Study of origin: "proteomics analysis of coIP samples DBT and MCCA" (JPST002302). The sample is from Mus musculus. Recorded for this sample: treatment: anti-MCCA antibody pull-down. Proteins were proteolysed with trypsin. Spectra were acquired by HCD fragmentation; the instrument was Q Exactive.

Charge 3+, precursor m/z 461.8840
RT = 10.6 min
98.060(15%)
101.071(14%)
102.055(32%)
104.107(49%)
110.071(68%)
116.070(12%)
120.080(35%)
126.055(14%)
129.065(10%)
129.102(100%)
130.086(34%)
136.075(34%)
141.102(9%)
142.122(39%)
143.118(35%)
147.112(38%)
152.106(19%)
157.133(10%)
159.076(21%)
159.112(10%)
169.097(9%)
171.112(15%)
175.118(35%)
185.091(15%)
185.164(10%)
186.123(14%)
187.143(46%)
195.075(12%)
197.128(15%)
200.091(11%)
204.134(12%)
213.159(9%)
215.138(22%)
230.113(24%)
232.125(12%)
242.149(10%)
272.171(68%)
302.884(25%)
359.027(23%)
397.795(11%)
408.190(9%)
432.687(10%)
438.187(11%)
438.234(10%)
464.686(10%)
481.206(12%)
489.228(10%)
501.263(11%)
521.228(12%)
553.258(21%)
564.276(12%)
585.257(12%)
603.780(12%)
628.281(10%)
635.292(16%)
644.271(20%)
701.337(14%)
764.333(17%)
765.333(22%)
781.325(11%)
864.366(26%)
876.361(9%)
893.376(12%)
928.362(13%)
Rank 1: LTGAIM(diox)HYGNM(ox)K
Match confidence: good
Not ruled out: nothing close
Modifications: dioxidation on M6 and oxidation on M11; Mass error: -1.5 ppm; Intensity explained: 44%; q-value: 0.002; Precursor neutral mass: 1382.630 Da; Residues whose order the peaks leave open: L1-T2, G3-A4, Y8-G9, N10-M11
Fragment annotation:
147.112: y1
408.190: y3
628.281: y5
765.333: y6
928.362: y7
464.686: y7^2
521.228: y8^2
585.257: y10^2
215.138: b2
129.102: y1-18
130.086: y1-17
564.276: y5-64
701.337: y6-64
864.366: y7-64
432.687: y7-64^2
489.228: y8-64^2
553.258: y10-64^2
197.128: b2-18
187.143: a2
230.113: int TGA
242.149: int GAI
110.071: imm(H)
136.075: imm(Y)